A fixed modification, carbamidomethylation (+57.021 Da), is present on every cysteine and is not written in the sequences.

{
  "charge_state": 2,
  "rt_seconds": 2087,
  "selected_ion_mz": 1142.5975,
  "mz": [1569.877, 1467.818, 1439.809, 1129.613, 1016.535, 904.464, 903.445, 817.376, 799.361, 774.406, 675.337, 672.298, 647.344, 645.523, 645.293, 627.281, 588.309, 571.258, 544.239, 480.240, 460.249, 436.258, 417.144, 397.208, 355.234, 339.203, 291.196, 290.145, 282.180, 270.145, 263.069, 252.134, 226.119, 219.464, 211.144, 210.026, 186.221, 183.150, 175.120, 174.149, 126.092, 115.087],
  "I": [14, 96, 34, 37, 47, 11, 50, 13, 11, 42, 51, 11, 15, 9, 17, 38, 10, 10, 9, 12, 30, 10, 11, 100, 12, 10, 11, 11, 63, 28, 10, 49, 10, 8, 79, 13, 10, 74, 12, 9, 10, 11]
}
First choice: ATPLADM(ox)TPQLLLEVSQGLS(fo)R
Est. probability: 0.90
Matched intensity: 79% | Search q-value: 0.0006 | Protein: Talin rod domain-containing protein 1 (TLNRD1, Q9H1K6) | Observed mass: 2283.180 Da | Order not fixed by the main ion series: A1-P3, L4-T8, P9-L11, G18-L19
Ions assigned: 397.21 internal-PLAD, 1467.82 y13, 211.14 internal-PL, 183.15 internal-PL-CO, 282.18 internal-PLA, 675.34 y6, 903.45 y8, 252.13 b3-H2O, 1016.54 y9, 774.41 y7, 1129.61 y10, 460.25 y4, 270.15 b3, 645.29 internal-PLADM(ox)T, 817.38 b8, 355.23 internal-QLL, 175.12 y1, 799.36 b8-H2O, 290.15 y2, 263.07 internal-DM(ox), 436.26 b5-H2O, 339.20 internal-PQL, 588.31 y5, 226.12 internal-PQ, 544.24 internal-PLADM(ox)

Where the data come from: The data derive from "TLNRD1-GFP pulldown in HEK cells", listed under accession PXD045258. This one is from Homo sapiens. Affinity purification of GFP-tagged TLNRD1 versus GFP alone from transiently transfected HEK293T cells to identify TLNRD1 binding partners. Three biological replicates per bait were analysed by LC-MS/MS. Sample conditions: strain: HEK293T; material: cell lysate; genotype: transient expression of GFP-TLNRD1; treatment: GFP-TLNRD1 bait; medium: DMEM with 10% fetal bovine serum; extract: GFP-Trap pulldown. The digest was prepared with trypsin. Mass spectrometer Orbitrap Fusion Lumos, fragmentation HCD.